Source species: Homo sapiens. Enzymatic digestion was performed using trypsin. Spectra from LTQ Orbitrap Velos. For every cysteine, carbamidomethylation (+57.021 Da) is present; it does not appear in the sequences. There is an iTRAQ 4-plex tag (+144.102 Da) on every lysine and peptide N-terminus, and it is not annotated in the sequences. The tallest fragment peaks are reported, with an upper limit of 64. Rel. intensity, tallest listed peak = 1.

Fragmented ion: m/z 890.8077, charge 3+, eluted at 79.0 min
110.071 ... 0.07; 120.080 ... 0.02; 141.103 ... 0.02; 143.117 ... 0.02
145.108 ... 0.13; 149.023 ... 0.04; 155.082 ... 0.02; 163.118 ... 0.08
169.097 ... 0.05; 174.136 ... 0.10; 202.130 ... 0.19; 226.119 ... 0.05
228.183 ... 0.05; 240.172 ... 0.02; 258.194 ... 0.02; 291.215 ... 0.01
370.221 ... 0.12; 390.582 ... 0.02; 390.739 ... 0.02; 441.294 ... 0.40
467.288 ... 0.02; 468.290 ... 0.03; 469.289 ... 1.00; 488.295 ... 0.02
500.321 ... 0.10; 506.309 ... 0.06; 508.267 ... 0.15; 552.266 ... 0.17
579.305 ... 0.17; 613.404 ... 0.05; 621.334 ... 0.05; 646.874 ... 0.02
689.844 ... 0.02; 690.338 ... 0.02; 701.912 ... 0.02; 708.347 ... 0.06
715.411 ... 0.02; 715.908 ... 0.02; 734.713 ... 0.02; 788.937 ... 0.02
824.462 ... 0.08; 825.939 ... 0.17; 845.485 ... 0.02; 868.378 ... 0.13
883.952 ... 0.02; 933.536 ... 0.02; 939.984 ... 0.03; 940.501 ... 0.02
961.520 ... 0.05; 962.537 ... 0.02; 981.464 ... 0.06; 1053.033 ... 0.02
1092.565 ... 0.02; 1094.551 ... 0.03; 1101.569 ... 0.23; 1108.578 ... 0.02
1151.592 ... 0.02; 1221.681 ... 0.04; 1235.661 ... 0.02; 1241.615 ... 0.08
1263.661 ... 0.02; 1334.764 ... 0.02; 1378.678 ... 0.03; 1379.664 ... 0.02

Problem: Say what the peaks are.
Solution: 469.289: b4; 441.294: a4; 1101.569: y16 2+; 202.130: b1; 825.939: y11 2+; 579.305: y4; 552.266: int(PPELD); 508.267: y3; 145.108: intact tag; 868.378: y6; 370.221: b3; 174.136: a1; 824.462: int(PPELDK); 1241.615: y9; 110.071: immonium H; 708.347: y5; 981.464: y7; 169.097: int(PA); 1094.551: y8; 939.984: y13 2+; 1378.678: y10; 1092.565: y16-H2O 2+; 940.501: y13 2+ isotope; 141.103: int(PA-CO); 1053.033: y15 2+; 845.485: b13 2+; 690.338: y5-H2O; 120.080: immonium F; 689.844: y10 2+; 1379.664: y10 isotope; 715.908: b11 2+ isotope; 788.937: b12 2+; 646.874: b10 2+; 715.411: b11 2+; 291.215: y1

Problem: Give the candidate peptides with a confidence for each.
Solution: GPAVPPELDKHFLLCEACGK [0.99]

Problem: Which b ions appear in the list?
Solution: b1, b3, b4, b10, b11, b12 and b13.

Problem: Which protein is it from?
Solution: Protein sprouty homolog 4 (SPRY4, Q9C004), residues 145 to 164.